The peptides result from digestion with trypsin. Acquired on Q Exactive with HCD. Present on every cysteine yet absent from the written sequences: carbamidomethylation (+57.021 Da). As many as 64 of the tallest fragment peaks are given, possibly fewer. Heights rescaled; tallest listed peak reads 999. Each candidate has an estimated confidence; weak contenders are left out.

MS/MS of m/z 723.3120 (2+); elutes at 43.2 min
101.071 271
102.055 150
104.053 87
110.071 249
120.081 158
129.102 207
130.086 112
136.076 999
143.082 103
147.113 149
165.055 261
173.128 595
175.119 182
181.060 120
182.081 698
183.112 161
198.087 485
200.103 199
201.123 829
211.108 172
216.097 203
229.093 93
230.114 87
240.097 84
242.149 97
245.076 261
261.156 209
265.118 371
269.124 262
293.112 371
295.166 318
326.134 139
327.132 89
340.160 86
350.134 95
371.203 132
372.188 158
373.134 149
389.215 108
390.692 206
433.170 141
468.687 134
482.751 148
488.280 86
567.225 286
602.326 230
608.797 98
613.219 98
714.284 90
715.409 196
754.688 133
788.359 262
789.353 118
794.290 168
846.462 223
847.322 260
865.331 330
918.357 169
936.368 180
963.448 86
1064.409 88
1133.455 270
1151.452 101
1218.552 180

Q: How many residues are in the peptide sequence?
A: The peptide has 15 residues.

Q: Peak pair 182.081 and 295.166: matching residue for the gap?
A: The spacing comes out at 113.085. That corresponds to leucine or isoleucine (L/I), residue mass 113.084.

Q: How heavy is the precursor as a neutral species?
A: The expression (m/z − 1.00728) × 2 evaluates to 1444.609 Da.

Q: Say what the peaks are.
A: 182.081 is y1 +Y, 295.166 is y2 +L, 293.112 is b2 +YE, 350.134 is b3 +G, 794.290 is b9, 865.331 is b10 +A, 936.368 is b11 +A, 1064.409 is b12 +Q, 1151.452 is b13 +S, 847.322 is b10-H2O, 918.357 is b11-H2O, 1133.455 is b13-H2O, 265.118 is a2, 200.103 is internal GAA, 101.071 is immonium Q, 102.055 is immonium E, 136.076 is immonium Y

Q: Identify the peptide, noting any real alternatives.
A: YEGSGDGGAAAQSLY, 0.99

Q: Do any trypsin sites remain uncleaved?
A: Missed sites: 0.

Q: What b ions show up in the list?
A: b2, b3, b9, b10, b11, b12 and b13.

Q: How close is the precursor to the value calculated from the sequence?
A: The calculated value is m/z 723.3126, and the resulting error is -0.8 ppm.